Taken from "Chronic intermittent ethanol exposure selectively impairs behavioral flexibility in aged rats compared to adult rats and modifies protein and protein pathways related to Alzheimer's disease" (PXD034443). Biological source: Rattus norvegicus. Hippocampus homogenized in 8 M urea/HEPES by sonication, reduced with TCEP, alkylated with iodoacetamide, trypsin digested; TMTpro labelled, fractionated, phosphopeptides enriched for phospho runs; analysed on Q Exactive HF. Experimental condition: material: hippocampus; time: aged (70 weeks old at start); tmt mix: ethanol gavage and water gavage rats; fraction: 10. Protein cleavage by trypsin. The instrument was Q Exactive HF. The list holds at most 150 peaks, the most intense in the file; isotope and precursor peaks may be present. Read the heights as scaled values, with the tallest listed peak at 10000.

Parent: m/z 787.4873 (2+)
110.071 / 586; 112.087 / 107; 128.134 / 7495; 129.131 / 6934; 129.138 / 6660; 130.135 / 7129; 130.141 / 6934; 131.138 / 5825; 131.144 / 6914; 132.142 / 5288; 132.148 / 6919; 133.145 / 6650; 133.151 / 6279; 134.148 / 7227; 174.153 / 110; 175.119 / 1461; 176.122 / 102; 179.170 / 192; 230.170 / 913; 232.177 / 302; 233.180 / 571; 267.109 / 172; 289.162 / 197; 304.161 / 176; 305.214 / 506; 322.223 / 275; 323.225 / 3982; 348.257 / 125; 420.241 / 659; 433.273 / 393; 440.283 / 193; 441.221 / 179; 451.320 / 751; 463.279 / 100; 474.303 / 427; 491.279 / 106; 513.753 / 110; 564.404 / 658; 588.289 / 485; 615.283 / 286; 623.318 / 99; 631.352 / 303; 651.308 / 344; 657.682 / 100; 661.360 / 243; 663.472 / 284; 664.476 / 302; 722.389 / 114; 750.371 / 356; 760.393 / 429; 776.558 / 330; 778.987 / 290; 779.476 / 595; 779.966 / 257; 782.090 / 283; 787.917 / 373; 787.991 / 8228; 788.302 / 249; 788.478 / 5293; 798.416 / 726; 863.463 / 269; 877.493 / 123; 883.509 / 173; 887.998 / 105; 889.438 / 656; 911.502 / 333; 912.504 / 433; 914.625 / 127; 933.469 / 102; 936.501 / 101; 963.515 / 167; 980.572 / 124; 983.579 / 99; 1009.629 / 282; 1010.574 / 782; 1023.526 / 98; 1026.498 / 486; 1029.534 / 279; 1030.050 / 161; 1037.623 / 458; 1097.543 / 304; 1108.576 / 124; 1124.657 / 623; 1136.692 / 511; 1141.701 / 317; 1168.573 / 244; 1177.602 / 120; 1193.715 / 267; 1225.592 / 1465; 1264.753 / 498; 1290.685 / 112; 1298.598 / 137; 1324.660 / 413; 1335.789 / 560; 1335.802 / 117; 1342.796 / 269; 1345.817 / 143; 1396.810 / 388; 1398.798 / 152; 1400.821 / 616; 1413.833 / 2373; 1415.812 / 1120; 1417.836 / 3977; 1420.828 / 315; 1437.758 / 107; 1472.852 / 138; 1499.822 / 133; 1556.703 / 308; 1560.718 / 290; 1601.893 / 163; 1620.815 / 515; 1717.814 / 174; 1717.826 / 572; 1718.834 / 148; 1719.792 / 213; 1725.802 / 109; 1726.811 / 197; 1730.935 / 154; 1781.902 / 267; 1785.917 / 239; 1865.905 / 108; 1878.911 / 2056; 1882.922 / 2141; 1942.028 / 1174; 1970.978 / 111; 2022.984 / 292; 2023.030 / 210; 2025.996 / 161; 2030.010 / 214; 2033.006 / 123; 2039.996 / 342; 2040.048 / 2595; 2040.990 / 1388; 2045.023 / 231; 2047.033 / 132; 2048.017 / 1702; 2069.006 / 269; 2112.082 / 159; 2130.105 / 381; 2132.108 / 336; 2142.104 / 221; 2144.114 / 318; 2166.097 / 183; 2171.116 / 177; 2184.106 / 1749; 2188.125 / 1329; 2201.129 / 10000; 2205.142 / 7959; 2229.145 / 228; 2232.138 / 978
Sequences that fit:
* (tmtpro)-QGGNHLVLK(tmtpro): 0.90
Modifications: a TMTpro tag on the N-terminus and a TMTpro tag on K9
Monoisotopic mass: 1572.9597 Da
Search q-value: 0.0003
Source protein: SH3 and multiple ankyrin repeat domains protein 2 (Shank2, Q9QX74)
Protein's organism: Rattus norvegicus
Observed mass: 1572.960 Da
Order not fixed by the main ion series: G2-N4
Peak identities: immonium H 110.071, tag reporter 128.134, tag reporter 129.131, tag reporter 129.138, tag reporter 130.135, tag reporter 130.141, tag reporter 131.138, tag reporter 131.144, tag reporter 132.142, tag reporter 132.148, tag reporter 133.145, tag reporter 133.151, tag reporter 134.148, whole tag 305.214, b1 433.273, y1 451.320, y2 564.404, b4 661.360, y3 663.472, y4 776.558, b5 798.416, a6 883.509, b6 911.502, b7 1010.574, y8 1141.701